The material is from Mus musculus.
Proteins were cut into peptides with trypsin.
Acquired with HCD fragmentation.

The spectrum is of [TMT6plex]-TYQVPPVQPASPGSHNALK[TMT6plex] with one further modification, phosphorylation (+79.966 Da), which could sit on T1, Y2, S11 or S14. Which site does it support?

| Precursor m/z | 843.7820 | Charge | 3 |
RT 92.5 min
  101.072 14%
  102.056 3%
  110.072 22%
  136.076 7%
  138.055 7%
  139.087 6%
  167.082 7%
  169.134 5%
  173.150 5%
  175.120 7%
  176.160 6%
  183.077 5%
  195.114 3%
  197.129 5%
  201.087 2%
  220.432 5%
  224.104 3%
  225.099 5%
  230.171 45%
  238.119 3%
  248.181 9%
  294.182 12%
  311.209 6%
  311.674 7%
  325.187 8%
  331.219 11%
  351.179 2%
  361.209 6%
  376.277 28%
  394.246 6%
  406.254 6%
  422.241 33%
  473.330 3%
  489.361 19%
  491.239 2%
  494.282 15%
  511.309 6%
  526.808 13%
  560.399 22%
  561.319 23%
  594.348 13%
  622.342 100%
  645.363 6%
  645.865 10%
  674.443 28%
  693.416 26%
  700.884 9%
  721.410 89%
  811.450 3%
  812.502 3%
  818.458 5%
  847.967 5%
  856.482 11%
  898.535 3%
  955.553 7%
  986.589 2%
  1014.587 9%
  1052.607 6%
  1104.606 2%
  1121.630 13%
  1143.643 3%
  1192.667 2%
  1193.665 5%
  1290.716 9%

The modification is located at S11, i.e. [TMT6plex]-TYQVPPVQPAS[Phospho]PGSHNALK[TMT6plex]. The ions y(8) 2+ at 526.808, y(7) at 955.553 and y(8) at 1052.607 fit S11 and not S14. Localization to S11 is in line with b(2) at 494.282, b(3) at 622.342 and b(4) at 721.410; localization to Y2 is not. The observation of b(2) at 494.282, b(3) at 622.342 and b(4) at 721.410 is consistent with S11 and inconsistent with T1.

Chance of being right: 0.99
Peak assignments:
376.28 → y(1) +K[TMT6plex]
489.36 → y(2) +L
560.40 → y(3) +A
674.44 → y(4) +N
406.25 → y(5) 2+ +H
898.54 → y(6) +S
955.55 → y(7) +G
1052.61 → y(8) +P
526.81 → y(8) 2+
331.22 → b(1) +[TMT6plex]-T
494.28 → b(2) +Y
622.34 → b(3) +Q
721.41 → b(4) +V
818.46 → b(5) +P
1014.59 → b(7) +PV
1121.63 → y(9)-H3PO4
561.32 → y(9)-H3PO4 2+
1192.67 → y(10)-H3PO4
645.36 → y(11)-H3PO4 2+
594.35 → a(3)
693.42 → a(4)
986.59 → a(7)
169.13 → internal VP-CO
195.11 → internal PP
197.13 → internal VP
225.10 → internal SH
294.18 → internal VPP
325.19 → internal QVP
422.24 → internal QVPP
101.07 → imm Q
110.07 → imm H
136.08 → imm Y
230.17 → cleaved tag
645.87 → y(11)-H3PO4 2+ 13C